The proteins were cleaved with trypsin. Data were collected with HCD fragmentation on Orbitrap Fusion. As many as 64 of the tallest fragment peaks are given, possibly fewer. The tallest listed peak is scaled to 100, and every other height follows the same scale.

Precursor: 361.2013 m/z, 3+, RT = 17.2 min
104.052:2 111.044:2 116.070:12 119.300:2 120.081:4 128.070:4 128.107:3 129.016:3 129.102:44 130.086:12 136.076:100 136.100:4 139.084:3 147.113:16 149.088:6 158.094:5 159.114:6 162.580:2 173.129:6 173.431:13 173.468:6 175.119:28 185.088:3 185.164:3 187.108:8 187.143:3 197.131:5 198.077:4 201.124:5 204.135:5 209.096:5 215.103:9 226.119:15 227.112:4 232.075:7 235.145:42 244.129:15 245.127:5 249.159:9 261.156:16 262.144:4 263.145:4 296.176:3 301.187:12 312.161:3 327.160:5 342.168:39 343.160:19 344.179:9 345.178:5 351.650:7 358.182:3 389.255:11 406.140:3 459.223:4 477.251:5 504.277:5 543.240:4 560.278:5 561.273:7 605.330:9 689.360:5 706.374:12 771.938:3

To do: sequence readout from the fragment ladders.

The precursor has m/z 361.2013 and charge 3+, which gives a neutral mass of 1080.582 Da.

y ladder (C-terminus first), start = water + proton (19.018):
y1 147.113: +128.095 = K
y2 261.156: +114.043 = N
y3 389.255: +128.099 = K
y4 504.277: +115.022 = D
y5 605.330: +101.053 = T
y6 706.374: +101.044 = T
Last y ion to whole peptide (MH+): 375.22 = a gap (residues unknown)

Sequence with mass gaps: [gap 375.22]TTDKNK.

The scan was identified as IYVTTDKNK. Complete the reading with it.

IYV accounts for the 375.22 gap (calc. 375.216).
Peptide mass: 1080.582 Da (calculated).

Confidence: 99%
Marked peaks: 129.102 is y1-H2O; 130.086 is y1-NH3; 136.076 is immonium Y; 147.113 is y1; 244.129 is y2-NH3; 249.159 is a2; 261.156 is y2; 345.178 is y6-NH3 2+; 389.255 is y3; 459.223 is internal TDKN; 504.277 is y4; 605.330 is y5; 706.374 is y6